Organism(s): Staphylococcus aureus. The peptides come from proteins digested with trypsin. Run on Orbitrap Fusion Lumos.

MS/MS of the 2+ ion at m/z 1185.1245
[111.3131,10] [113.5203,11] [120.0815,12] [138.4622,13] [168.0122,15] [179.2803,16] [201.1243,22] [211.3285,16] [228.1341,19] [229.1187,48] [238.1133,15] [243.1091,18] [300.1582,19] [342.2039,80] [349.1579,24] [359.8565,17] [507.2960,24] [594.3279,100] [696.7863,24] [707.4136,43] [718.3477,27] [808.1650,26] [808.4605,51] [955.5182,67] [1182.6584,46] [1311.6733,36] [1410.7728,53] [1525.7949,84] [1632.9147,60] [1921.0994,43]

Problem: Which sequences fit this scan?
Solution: LDILNQFDVENIFTISNFVK (confidence 99%)

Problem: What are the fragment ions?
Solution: immonium F 120.0815, a2 201.1243, internal-LN 228.1341, b2 229.1187, internal-NQ 243.1091, b3 342.2039, y4 507.2960, y5 594.3279, y6 707.4136, y7 808.4605, y8 955.5182, y10 1182.6584, y12 1410.7728, y13 1525.7949